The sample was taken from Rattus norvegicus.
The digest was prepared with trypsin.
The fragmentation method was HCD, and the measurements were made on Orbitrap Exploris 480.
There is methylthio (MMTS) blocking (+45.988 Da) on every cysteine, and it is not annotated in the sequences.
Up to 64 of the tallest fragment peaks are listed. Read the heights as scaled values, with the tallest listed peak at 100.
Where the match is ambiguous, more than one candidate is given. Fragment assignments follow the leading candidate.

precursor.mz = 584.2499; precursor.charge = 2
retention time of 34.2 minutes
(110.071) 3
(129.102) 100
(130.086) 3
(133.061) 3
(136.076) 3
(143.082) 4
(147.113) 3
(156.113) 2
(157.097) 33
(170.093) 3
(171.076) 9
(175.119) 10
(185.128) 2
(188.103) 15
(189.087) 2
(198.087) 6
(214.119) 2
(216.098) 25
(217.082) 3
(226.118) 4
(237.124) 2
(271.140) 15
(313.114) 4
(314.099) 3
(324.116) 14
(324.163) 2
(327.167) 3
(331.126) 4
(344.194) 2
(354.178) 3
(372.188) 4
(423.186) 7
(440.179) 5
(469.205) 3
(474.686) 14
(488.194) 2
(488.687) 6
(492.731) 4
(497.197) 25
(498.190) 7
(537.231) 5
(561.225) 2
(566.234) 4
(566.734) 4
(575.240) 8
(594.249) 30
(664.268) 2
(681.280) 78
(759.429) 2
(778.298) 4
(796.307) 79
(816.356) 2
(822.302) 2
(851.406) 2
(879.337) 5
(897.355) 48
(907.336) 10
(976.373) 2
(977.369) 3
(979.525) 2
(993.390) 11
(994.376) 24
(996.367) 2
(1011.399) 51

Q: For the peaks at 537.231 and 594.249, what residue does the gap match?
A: Between the peaks lies a gap of 57.018, matching glycine (G), for which the residue mass is 57.021.

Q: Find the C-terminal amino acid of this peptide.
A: Arginine, i.e. R.

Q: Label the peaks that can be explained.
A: a2 = 129.102; b2 = 157.097; y1 = 175.119; internal NT-CO = 188.103; internal TD-CO = 189.087; internal NT-H2O = 198.087; internal VN = 214.119; internal NT = 216.098; internal TD = 217.082; b3 = 271.140; internal NTD-H2O = 313.114; y2 = 324.116; internal NTD = 331.126; a4 = 344.194; b4-H2O = 354.178; b4 = 372.188; y3 = 423.186; y8-H2O²⁺ = 440.179; b5-H2O = 469.205; y9-H2O²⁺ = 497.197; y4 = 537.231; prec-H2O²⁺ = 575.240; y5 = 594.249; y6 = 681.280; y7-H2O = 778.298; y7 = 796.307; y8-H2O = 879.337; y8 = 897.355; y9-NH3 = 994.376; y9 = 1011.399

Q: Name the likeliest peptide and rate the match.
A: GVNTDSGNVCR - 0.99

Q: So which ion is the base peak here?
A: That's a2 at m/z 129.102, in other words the first 2 residues (GV), charge 1+, minus CO.

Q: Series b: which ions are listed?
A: b2, b3 and b4.

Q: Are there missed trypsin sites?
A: No missed sites.